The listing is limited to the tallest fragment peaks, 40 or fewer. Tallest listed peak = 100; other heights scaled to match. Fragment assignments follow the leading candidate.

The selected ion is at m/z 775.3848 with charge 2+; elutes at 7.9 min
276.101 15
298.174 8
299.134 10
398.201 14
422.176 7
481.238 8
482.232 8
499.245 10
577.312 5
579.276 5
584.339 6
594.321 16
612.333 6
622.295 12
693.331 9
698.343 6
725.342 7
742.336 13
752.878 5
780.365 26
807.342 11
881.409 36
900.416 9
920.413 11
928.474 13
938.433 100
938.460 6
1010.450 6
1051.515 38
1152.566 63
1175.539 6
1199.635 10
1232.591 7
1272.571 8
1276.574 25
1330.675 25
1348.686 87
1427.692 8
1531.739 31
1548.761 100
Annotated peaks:
m/z 422.176: y3 +SC(cam)R
m/z 622.295: y5 +SI
m/z 693.331: y6 +A
m/z 780.365: y7 +S
m/z 881.409: y8 +T
m/z 938.433: y9 +G
m/z 1051.515: y10 +L
m/z 1152.566: y11 +T
m/z 1348.686: y13 +PV
m/z 299.134: b3 +SNP
m/z 398.201: b4 +V
m/z 499.245: b5 +T
m/z 612.333: b6 +L
m/z 928.474: b10
m/z 920.413: y9-H2O
m/z 1330.675: y13-H2O
m/z 481.238: b5-H2O
m/z 594.321: b6-H2O
m/z 584.339: a6
m/z 298.174: int PVT
Matches:
- SNPVTLGTSASISC(cam)R (confidence 99%)
Modifications: carbamidomethylation on C14
Elemental formula: C62H108N20O24S
Precursor mass error: -1.0 ppm
Cleavages seen: 10 of 14
Termini: one end was not made by the enzyme

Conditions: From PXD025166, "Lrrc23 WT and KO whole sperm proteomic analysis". The sample was prepared from Mus musculus. The sample: material: sperm; genotype: Lrrc23 knockout; extract: urea lysate, trypsin digest. Proteins were cut into peptides with trypsin. The spectra were recorded on timsTOF Pro.